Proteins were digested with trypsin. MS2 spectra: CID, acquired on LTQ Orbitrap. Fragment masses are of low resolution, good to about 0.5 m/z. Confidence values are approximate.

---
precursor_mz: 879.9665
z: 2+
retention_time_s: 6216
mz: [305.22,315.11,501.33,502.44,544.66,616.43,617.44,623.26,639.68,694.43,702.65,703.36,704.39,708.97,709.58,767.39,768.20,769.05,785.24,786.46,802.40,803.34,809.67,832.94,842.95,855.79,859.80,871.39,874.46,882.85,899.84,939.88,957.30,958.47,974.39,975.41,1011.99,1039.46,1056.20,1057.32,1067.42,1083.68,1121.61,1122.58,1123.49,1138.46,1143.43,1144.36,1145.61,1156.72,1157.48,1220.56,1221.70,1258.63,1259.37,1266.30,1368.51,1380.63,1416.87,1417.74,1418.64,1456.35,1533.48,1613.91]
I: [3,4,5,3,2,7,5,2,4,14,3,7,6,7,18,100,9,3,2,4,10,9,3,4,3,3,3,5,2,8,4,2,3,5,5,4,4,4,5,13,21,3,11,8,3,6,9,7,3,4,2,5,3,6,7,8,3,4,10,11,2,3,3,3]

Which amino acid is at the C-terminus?
K = lysine.

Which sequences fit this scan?
GGDIPVVFTAVSDPVSAK
Assignment confidence: confident, 99%

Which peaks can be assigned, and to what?
| m/z | ion |
|---|---|
| 305.22 | y_3+ +SAK |
| 501.33 | y_5+ +PV |
| 616.43 | y_6+ +D |
| 703.36 | y_7+ +S |
| 802.40 | y_8+ +V |
| 1121.61 | y_11+ +FTA |
| 1220.56 | y_12+ +V |
| 1416.87 | y_14+ +PV |
| 708.97 | y_14++ |
| 1143.43 | b_12+ |
| 1258.63 | b_13+ +D |
| 767.39 | b_8-H2O+ |
| 315.11 | a_4+ |
| 768.20 | b_8-H2O+ isotope |
| 1122.58 | y_11+ isotope |
| 1144.36 | b_12+ isotope |
| 1221.70 | y_12+ isotope |
| 1417.74 | y_14+ isotope |

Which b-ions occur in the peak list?
b12 and b13.